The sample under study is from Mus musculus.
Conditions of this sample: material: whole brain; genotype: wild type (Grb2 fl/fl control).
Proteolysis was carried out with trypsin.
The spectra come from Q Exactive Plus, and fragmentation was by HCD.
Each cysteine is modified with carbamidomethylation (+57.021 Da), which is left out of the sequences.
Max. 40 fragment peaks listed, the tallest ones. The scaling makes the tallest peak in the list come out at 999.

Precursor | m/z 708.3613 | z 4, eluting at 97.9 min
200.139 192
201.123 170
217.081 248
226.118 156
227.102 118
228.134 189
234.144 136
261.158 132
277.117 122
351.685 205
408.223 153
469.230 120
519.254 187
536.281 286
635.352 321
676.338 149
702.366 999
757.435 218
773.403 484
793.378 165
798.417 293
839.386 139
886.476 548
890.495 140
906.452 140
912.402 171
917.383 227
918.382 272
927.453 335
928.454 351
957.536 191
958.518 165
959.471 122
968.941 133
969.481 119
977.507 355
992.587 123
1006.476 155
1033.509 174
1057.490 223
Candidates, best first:
* SEEETSPLVTHQNPAGPVAIAPELESK, fairly confident
Calculated mass: 2829.4032 Da | Share of listed intensity explained: 37% | From protein: Neutral amino acid transporter A (Slc1a4, O35874) | Position in protein: 502-528 | Organism: Mus musculus | Observed mass: 2829.416 Da | Order not fixed by the main ion series: S1-E2, E3-G16, P17-A19, P22-E25, S26-K27
Labelled peaks: 217.081 (b2), 226.118 (int PAG), 234.144 (y2), 351.685 (y6 2+), 469.230 (int PELE), 702.366 (y6), 773.403 (y7), 839.386 (b16 2+), 886.476 (y8), 928.454 (b18-H2O 2+)
Apparently also in the isolation window: ADETKDEQFEEYVQNFK (3+, m/z 707.32): 408.223 (y3), 536.281 (y4), 635.352 (y5), 798.417 (y6), 917.383 (b8), 927.453 (y7)